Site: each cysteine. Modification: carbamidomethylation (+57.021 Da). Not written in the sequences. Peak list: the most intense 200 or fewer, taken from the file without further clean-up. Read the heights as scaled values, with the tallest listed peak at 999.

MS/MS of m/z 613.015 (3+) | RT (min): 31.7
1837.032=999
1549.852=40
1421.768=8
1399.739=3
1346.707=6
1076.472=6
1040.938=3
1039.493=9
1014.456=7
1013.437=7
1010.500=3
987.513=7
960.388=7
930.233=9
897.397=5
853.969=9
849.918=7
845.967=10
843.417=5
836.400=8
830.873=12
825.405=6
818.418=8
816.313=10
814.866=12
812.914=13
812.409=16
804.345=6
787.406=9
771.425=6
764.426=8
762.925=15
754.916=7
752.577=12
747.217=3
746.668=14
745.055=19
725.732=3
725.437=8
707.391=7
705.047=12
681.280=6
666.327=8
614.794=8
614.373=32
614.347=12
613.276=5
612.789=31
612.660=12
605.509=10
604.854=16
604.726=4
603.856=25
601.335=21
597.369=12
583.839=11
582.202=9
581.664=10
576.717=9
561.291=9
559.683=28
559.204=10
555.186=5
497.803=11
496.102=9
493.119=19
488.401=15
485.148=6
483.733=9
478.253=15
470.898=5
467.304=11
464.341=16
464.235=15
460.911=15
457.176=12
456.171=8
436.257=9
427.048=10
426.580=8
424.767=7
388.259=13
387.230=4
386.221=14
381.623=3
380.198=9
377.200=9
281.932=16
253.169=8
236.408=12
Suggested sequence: LRDVLQLRPDQDGALK
Assignment confidence: highly likely
PTMs: none; Molecular formula: C79H137N25O25; Backbone bonds with an ion: 6 of 15; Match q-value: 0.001; Protein match: Amelogenin/CpxP-related protein (CCNA_03997, A0A0H3J1T3); Species: Caulobacter vibrioides; Measured neutral mass: 1836.023 Da; Stretches of unproven order: L1-L5, L7-R8, P9-D10, Q11-D12, G13-L15
Peak identities:
- 253.169: b2-NH3
- 388.259: y4
- 497.803: b8 2+
- 597.369: b5
- 603.856: b10 2+
- 725.437: b6
- 825.405: y8-H2O
- 843.417: y8
- 845.967: b15 2+
- 853.969: y15-NH3 2+
- 1549.852: y14-H2O
- 1837.032: p

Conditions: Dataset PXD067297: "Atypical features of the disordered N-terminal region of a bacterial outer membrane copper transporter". The specimen is from Caulobacter vibrioides NA1000. Sample conditions: strain: NA1000; medium: PYE. Proteolysis was carried out with trypsin. Analysis was carried out on timsTOF Pro.